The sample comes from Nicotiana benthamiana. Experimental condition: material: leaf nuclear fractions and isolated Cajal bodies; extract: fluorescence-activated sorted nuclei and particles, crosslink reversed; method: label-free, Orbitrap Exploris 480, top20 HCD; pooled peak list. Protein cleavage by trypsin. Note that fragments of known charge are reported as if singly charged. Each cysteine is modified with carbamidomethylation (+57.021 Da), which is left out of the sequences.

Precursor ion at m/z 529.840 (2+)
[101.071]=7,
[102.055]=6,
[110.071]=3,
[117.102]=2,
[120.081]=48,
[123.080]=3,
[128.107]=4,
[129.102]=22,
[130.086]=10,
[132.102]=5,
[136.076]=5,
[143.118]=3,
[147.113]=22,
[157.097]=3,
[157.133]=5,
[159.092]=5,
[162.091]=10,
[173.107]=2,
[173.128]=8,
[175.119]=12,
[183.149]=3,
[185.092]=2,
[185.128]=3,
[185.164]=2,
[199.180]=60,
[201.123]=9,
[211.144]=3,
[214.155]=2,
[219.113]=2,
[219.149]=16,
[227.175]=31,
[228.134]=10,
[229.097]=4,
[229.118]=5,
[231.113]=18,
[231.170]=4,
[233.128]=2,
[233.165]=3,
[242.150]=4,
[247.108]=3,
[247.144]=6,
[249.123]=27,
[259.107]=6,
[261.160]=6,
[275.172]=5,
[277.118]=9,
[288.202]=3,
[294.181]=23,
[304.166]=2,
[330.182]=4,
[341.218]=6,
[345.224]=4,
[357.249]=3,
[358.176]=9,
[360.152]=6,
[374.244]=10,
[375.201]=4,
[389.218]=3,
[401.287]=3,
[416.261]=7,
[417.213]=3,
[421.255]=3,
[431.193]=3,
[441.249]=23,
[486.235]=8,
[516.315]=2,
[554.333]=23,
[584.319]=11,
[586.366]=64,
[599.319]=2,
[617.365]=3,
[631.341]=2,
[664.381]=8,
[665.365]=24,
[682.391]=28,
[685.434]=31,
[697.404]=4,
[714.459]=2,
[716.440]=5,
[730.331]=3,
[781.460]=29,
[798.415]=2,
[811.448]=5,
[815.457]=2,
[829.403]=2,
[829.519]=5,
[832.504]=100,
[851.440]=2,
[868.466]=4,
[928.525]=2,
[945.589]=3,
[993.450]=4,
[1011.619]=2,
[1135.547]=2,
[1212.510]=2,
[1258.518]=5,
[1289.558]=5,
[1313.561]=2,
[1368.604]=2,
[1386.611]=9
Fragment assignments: 120.081 imm F, 175.119 y1, 199.180 a2, 227.175 b2, 242.150 internal GLA, 288.202 y2, 304.166 internal FVG, 341.218 internal VGLA, 345.224 y3, 374.244 b3, 416.261 y4, 586.366 y6, 685.434 y7, 714.459 b7, 832.504 y8, 945.589 y9
Top hit: LIFVGLAGIR
Confidence in the match: 99%
Runners-up: none in contention
Formula: C51H87N13O11
Backbone bonds with an ion: 8 of 9